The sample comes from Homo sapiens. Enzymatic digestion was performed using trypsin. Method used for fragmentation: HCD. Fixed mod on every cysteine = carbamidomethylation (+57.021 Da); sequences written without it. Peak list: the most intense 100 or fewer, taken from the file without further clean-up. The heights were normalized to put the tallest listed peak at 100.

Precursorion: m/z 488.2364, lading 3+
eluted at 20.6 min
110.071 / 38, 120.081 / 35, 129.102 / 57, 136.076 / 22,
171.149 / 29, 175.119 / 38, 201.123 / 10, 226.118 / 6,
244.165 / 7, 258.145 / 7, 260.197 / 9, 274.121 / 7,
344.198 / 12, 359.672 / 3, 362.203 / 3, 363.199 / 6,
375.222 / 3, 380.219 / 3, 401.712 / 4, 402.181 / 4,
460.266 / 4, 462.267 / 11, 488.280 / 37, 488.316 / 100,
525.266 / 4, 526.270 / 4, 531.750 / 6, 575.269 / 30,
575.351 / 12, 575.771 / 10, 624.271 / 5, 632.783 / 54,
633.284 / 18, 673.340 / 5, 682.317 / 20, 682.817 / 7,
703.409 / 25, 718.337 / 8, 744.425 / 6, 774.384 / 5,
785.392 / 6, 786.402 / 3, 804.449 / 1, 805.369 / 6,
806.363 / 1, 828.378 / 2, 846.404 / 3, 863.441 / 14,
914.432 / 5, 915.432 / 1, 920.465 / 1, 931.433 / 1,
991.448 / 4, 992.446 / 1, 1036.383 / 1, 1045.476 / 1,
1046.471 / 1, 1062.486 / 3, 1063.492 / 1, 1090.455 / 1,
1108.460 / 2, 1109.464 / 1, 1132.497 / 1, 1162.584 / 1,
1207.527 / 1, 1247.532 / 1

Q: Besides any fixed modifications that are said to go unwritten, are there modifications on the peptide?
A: The answer is no.

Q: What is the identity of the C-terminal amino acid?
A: Arginine, written R.

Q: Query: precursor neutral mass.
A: Evaluating 3 × (m/z − 1.00728) gives 1461.687 Da.

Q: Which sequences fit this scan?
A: VVDSMEDEVQRR
Confidence: 99%

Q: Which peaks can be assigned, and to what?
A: y1 +R (175.119), y5(2+) (344.198), y6(2+) +D (401.712), y8(2+) +ME (531.750), y9(2+) +S (575.269), y10(2+) +D (632.783), y11(2+) +V (682.317), y6-NH3 (785.392), y7-NH3 (914.432), y8-NH3 (1045.476), y10-NH3 (1247.532), y10-NH3(2+) (624.271), a2 (171.149), y9(2+) iso1 (575.771), y10(2+) iso1 (633.284), y11(2+) iso1 (682.817), y6-NH3 iso1 (786.402), y7-NH3 iso1 (915.432), y8-NH3 iso1 (1046.471)

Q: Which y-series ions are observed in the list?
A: y1, y5, y6, y8, y9, y10 and y11.

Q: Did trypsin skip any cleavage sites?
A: 1, C-terminal to R11.